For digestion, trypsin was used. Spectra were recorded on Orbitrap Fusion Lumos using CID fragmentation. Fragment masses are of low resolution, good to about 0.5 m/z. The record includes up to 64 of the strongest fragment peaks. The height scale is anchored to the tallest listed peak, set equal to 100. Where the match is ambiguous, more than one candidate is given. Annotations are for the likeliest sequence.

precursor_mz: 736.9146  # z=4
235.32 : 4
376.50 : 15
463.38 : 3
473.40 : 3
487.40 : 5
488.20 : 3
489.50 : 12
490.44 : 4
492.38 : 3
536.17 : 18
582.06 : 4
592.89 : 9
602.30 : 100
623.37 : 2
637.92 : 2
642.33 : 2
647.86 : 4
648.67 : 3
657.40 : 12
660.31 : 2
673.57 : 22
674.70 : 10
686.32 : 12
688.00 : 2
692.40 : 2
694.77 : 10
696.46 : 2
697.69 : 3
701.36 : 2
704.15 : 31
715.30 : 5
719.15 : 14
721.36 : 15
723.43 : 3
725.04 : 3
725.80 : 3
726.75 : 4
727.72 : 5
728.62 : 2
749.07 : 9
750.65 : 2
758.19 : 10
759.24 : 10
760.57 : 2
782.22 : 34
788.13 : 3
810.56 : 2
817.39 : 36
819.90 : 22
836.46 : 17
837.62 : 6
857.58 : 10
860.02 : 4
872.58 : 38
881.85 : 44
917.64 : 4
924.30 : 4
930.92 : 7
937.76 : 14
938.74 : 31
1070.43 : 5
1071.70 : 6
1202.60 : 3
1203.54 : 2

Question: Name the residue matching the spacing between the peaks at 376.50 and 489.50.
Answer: Gap 113.00: leucine or isoleucine (L/I), residue mass 113.08.

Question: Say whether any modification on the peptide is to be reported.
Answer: Yes. Modification(s): a TMT 6/10/11-plex tag on the N-terminus and a TMT 6/10/11-plex tag on K22.

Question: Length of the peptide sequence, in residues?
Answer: Its length is 22 residues.

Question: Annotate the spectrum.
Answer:
376.50	y1 +K(tmt)
489.50	y2 +L
673.57	y4 +AL
487.40	y6^2 +HY
536.17	y7^2 +P
788.13	y11^2
686.32	b11^2
817.39	b13^2 +FD
881.85	b14^2 +E
704.15	b17^3 +LPH
758.19	b18^3 +Y
782.22	b19^3 +A
819.90	b20^3 +L
857.58	b21^3 +L
723.43	b5-NH3
602.30	y3 or b9^2
836.46	y5 or b6-NH3
490.44	y2+i
674.70	y4+i

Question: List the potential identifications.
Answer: (tmt)-GSRPLLSFDPAFDELPHYALLK(tmt)
Match probability: 0.99

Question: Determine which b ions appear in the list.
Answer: b11, b13, b14, b17, b18, b19, b20 and b21.